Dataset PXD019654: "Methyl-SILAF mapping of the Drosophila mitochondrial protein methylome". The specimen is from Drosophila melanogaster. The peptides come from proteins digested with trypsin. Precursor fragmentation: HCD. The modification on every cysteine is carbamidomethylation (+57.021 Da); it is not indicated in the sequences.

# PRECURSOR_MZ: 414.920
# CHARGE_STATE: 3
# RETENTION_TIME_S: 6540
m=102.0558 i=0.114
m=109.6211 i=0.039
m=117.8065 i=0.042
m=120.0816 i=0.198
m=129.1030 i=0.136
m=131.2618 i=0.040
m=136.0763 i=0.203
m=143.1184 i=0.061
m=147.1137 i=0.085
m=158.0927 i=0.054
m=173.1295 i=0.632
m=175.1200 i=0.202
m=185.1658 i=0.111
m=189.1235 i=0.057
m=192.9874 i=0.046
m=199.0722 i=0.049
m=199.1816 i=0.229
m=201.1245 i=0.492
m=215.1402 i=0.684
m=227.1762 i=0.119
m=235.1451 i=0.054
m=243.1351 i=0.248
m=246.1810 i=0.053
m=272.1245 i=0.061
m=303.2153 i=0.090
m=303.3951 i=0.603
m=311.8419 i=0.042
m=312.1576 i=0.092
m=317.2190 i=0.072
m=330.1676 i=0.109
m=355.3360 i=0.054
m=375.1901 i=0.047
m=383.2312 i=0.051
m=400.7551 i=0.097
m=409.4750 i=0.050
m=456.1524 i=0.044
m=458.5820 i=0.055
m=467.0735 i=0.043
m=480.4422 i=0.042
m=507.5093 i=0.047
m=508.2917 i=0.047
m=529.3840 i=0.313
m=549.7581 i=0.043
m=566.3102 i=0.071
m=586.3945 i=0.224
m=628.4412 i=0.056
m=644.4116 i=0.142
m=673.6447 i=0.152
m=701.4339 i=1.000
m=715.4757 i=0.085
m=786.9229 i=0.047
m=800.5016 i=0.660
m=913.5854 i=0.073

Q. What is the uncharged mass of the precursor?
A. It is 1241.738 Da, since (m/z − 1.00728) × 3 gives that value.

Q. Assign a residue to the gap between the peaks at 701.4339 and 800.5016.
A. The gap amounts to 99.0677; the matching residue is valine (V) at residue mass 99.0684.

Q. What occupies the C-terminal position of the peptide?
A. Arginine, written R.

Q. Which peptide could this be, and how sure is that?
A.
#1 LESLVGDLIKR (99%)

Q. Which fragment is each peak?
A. 102.06 (immonium E), 158.09 (y1-NH3+), 173.13 (internal SL-CO), 175.12 (y1+), 199.18 (internal LI-CO), 201.12 (internal SL), 215.14 (a2+), 227.18 (internal LI), 243.14 (b2+), 272.12 (internal VGD), 303.22 (y2+), 312.16 (b3-H2O+), 330.17 (b3+), 400.76 (y7++), 529.38 (y4+), 644.41 (y5+), 701.43 (y6+), 800.50 (y7+), 913.59 (y8+)